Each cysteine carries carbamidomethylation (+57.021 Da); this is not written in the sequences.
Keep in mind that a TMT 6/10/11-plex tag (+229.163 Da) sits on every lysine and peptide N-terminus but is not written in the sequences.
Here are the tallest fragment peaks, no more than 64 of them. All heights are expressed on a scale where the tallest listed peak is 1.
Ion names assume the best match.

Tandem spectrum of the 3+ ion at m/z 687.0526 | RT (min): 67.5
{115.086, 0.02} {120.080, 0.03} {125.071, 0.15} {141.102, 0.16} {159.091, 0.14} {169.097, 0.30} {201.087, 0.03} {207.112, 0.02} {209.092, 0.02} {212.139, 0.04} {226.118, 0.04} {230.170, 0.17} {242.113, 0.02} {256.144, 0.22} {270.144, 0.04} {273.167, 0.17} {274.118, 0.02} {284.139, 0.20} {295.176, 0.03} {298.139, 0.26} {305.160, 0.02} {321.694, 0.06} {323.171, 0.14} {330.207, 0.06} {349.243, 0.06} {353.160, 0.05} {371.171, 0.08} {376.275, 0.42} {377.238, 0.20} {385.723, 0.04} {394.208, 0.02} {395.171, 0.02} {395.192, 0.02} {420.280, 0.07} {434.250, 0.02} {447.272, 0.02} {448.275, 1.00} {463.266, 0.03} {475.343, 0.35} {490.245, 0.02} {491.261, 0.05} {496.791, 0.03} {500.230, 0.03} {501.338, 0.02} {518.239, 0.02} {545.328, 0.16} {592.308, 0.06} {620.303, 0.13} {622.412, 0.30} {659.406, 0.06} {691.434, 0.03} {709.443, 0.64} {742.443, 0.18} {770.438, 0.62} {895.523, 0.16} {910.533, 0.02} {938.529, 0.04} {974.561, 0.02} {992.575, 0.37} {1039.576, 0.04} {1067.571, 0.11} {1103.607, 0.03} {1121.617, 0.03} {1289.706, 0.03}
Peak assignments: 376.28 -> y1 +K | 475.34 -> y2 +V | 622.41 -> y3 +F | 709.44 -> y4 +S | 895.52 -> y5 +W | 992.58 -> y6 +P | 496.79 -> y6^2+ | 1121.62 -> y7 +E | 1289.71 -> y9 +PA | 377.24 -> b1 +F | 448.28 -> b2 +A | 545.33 -> b3 +P | 770.44 -> b5 +PQ | 938.53 -> b7 +PA | 1067.57 -> b8 +E | 691.43 -> y4-H2O | 974.56 -> y6-H2O | 1103.61 -> y7-H2O | 349.24 -> a1 | 420.28 -> a2 | 742.44 -> a5 | 910.53 -> a7 | 1039.58 -> a8 | 141.10 -> int AP-CO | 169.10 -> int AP | 201.09 -> int AE | 226.12 -> int PQ | 256.14 -> int PW-CO | 274.12 -> int WS | 284.14 -> int PW | 298.14 -> int PAE | 323.17 -> int PPQ | 353.16 -> int PWS-H2O | 371.17 -> int PWS | 394.21 -> int APPQ | 395.19 -> int PAEP | 491.26 -> int PPQPA | 518.24 -> int PWSF | 620.30 -> int PPQPAE | 120.08 -> immonium F | 159.09 -> immonium W | 230.17 -> tag ion
Sequence: FAPPQPAEPWSFVK
Estimated confidence: 0.99
Modified residues: only the fixed ones
Chemical formula: C95[13C]8H149N19[15N]2O23
Monoisotopic mass: 2058.1344 Da
Mass error: +0.7 ppm
Explained intensity: 88%
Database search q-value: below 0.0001
Observed mass: 2058.136 Da

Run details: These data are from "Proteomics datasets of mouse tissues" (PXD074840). The sample was prepared from Mus musculus. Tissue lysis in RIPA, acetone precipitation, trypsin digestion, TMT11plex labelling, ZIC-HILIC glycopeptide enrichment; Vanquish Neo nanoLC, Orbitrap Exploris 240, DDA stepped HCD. Experimental condition: strain: C57BL/6N; sex: male and female mixed in TMT set. Digestion protease: trypsin. Recorded with HCD fragmentation (instrument: Orbitrap Exploris 240).